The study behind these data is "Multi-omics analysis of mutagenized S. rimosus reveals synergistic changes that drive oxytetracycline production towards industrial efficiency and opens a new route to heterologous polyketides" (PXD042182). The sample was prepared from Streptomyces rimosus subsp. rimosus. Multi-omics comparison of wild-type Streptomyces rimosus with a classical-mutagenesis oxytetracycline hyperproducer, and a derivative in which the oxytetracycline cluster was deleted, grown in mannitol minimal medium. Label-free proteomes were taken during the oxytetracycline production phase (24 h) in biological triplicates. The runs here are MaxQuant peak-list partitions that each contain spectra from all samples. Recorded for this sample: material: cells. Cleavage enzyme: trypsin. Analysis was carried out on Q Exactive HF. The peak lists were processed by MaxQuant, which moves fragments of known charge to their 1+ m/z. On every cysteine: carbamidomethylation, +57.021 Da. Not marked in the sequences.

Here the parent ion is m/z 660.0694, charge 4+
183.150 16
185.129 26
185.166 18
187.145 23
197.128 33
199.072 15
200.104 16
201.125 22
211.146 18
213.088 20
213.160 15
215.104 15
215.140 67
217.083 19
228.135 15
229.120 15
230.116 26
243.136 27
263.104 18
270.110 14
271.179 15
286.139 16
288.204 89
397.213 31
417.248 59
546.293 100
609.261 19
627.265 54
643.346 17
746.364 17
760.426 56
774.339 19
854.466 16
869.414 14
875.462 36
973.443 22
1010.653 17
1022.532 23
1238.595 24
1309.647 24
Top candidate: ELPALDDDFAQLASEFDTLEELR
Match probability: 90%
Formula: C116H177N27O43; Calculated mass: 2636.2494 Da; Backbone bonds with an ion: 9 of 22; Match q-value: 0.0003; Taxon: Streptomyces rimosus; Precursor neutral mass: 2636.248 Da; Order not shown by the fragments: E1-L2, P3-L12, S14-E15, T18-L19, L22-R23
Peak annotations: y4 = 546.293, y2 = 288.204, a2 = 215.140, y3 = 417.248, y6 = 760.426, PALDDD internal = 627.265, y7 = 875.462, PALD internal = 397.213, b2 = 243.136, AL internal = 185.129, y10 = 1238.595, y11 = 1309.647, y8 = 1022.532, LD-CO internal = 201.125, SE internal = 217.083, LP internal = 211.146, DF internal = 263.104, AQ internal = 200.104, LP-CO internal = 183.150, y2-NH3 = 271.179, SE-H2O internal = 199.072, LD internal = 229.120